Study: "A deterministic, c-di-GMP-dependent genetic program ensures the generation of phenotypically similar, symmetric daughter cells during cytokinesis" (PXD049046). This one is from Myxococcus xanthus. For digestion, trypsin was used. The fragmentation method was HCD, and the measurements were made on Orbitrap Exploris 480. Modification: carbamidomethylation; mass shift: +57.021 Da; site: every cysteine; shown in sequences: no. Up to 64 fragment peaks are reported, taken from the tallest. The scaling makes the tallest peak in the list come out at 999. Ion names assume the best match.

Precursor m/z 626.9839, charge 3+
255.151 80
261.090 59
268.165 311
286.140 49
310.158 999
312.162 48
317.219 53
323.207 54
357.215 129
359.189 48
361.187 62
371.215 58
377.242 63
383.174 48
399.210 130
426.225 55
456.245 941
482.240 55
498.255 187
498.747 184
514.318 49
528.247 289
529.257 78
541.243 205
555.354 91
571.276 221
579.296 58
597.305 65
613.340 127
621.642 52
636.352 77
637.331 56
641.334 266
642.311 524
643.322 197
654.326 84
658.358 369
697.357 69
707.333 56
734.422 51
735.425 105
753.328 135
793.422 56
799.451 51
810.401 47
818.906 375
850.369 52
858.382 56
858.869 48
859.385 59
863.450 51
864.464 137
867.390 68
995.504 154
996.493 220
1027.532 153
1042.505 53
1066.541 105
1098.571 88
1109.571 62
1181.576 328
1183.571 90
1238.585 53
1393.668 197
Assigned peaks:
ion	m/z
y3 +DPK	359.189
y4 +P	456.245
y5 +D	571.276
y5^2	286.140
y6 +A	642.311
y7 +K[Biotin]	996.493
y7^2	498.747
y8 +L	1109.571
y9 +E	1238.585
y13^2	818.906
b6	641.334
y13-NH3^2	810.401
a6	613.340
int IPG	268.165
int PGLM	399.210
int PGLME	528.247
int K[Biotin]AD	541.243
int ELK[Biotin]-H2O	579.296
int ELK[Biotin]	597.305
int LK[Biotin]AD	654.326
What it could be: {"EIPGLMELK[Biotin]ADPDPK": "probable, 90%"}
Molecular formula: C83H135N19O26S2 | Monoisotopic mass: 1877.9267 Da | Precursor mass error: +1.7 ppm | Cleavages seen: 8 of 14 | Source protein: Putative K(+)-stimulated pyrophosphate-energized sodium pump (hppA, Q93NB7) | Position in protein: 135-149 | Protein's organism: Myxococcus xanthus | Order not shown by the fragments: E1-I2, P3-M6, D13-K15